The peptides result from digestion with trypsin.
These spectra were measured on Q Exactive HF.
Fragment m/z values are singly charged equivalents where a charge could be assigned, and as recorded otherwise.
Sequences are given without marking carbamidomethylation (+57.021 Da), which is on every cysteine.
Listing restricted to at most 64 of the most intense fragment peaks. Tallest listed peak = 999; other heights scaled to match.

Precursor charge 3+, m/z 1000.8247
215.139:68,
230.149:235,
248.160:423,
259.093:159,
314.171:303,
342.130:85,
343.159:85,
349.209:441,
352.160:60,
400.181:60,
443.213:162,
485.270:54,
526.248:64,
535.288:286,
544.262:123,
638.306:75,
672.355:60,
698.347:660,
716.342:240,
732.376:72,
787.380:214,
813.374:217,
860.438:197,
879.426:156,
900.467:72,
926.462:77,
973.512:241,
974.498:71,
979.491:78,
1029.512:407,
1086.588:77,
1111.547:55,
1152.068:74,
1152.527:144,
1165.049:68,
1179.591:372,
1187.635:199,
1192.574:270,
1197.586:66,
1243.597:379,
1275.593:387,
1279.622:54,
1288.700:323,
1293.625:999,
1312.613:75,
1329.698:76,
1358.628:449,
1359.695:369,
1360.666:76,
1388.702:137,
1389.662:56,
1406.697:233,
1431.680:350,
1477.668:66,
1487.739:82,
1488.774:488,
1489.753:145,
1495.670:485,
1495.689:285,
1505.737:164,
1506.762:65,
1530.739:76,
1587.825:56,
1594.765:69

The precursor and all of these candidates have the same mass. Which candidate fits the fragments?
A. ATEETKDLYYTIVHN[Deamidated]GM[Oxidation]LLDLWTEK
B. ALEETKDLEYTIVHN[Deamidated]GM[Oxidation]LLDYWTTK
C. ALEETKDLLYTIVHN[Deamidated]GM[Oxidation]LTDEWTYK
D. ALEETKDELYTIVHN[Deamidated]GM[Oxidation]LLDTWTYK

B. Matching the b and y ions to the spectrum gives 2 for A, 24 for B, 8 for C and 20 for D.

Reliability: 0.99
Ions assigned: internal TI = 215.139; y2-H2O = 230.149; y2 = 248.160; internal EE = 259.093; b3 = 314.171; y3 = 349.209; internal VHN[Deamidated] = 352.160; b4 = 443.213; b5-H2O = 526.248; y4 = 535.288; b5 = 544.262; b11-H2O^2 = 638.306; b6 = 672.355; y5 = 698.347; b7 = 787.380; y6 = 813.374; b15^2 = 879.426; b8 = 900.467; y7 = 926.462; precursor-CH4SO^3 = 979.491; b9 = 1029.512; b20^2 = 1152.068; y19^2 = 1165.049; b10 = 1192.574; y10 = 1243.597; b11-H2O = 1275.593; y21^2 = 1279.622; b11 = 1293.625; y11 = 1358.628; b12-H2O = 1388.702; b12-NH3 = 1389.662; b12 = 1406.697; y12-CH4SO = 1431.680; y12-H2O = 1477.668; y12 = 1495.689; y13 = 1594.765